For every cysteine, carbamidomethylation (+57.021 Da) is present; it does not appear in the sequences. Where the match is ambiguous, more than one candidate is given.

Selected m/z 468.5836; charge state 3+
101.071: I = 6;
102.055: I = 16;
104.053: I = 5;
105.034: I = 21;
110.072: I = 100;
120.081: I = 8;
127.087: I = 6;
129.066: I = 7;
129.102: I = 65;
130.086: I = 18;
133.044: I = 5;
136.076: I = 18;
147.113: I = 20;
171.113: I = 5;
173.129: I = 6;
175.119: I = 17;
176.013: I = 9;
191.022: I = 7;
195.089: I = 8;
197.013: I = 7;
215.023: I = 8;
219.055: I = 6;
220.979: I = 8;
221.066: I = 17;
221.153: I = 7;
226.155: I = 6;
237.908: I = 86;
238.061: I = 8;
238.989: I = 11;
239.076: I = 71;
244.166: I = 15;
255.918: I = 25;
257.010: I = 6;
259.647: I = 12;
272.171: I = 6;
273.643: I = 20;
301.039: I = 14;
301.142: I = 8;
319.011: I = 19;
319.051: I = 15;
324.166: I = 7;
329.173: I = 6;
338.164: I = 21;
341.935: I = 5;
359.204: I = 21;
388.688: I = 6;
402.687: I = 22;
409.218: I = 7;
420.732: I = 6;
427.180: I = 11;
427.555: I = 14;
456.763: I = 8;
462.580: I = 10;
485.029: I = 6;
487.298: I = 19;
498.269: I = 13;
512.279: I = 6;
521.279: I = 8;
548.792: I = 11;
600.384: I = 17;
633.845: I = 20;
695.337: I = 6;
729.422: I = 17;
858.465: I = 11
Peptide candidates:
#1 HGLTHEELKSPR (high)
Chemical formula: C60H98N20O19 | Precursor mass error: -1.9 ppm | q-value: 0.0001 | Protein match: Thyroid hormone receptor-associated protein 3 (Thrap3, Q569Z6) | Protein's organism: Mus musculus | Order not shown by the fragments: none
Fragment ions: immonium E = 102.06, immonium H = 110.07, y(1) = 175.12, b(2) = 195.09, y(2) = 272.17, b(5)²⁺ = 273.64, b(6)²⁺ = 338.16, y(3) = 359.20, b(7)²⁺ = 402.69, b(4) = 409.22, y(7)-H2O²⁺ = 420.73, parent-H2O³⁺ = 462.58, y(4) = 487.30, y(8)²⁺ = 498.27, y(9)²⁺ = 548.79, y(5) = 600.38, y(11)²⁺ = 633.85, y(6) = 729.42, y(7) = 858.47

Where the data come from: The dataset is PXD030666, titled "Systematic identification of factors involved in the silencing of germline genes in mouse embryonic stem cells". The biological source of the sample is Mus musculus. Lysis in Tris/NaCl/Triton buffer with sonication; anti-USP7 immunoprecipitation on Protein A/G magnetic beads; SDS elution; trypsin digestion; nanoLC-MS/MS on EASY-nLC 1000 coupled to a Q Exactive Plus. The sample: material: embryonic stem cells; genotype: Usp7 knockout; treatment: anti-USP7 immunoprecipitation; extract: USP7 immunoprecipitate. Enzyme: trypsin. Acquired on Q Exactive Plus.